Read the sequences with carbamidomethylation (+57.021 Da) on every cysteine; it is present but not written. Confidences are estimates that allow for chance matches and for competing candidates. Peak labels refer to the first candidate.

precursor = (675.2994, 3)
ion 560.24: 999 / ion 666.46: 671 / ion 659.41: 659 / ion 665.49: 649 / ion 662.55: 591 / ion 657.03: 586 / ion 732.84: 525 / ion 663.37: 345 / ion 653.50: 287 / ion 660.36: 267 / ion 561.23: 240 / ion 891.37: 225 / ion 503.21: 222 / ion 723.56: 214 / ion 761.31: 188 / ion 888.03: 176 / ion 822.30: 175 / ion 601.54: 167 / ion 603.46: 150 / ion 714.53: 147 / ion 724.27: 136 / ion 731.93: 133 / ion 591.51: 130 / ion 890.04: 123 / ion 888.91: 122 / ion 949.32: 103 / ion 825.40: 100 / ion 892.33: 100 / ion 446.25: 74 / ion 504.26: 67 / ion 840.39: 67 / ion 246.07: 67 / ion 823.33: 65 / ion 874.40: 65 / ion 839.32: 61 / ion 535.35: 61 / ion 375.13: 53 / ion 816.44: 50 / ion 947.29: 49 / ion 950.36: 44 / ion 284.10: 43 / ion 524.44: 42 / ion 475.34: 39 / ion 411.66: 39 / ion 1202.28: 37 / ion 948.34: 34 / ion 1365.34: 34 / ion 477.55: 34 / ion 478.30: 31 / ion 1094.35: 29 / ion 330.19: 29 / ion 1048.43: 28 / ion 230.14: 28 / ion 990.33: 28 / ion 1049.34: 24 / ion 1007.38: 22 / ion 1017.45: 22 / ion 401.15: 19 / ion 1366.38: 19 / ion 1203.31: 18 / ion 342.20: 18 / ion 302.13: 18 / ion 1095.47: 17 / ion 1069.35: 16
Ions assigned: no ion series assigned
Candidate peptides: no confident match
Precursor neutral mass: 2022.876 Da

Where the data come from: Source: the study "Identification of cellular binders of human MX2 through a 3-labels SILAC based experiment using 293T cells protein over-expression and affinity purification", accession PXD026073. The biological source of the sample is Homo sapiens. The sample: strain: 293T; material: cell lysate; extract: streptavidin affinity purification. Digestion was done with trypsin. Acquisition instrument: LTQ Orbitrap Velos. Fragment tolerance: 0.5 m/z.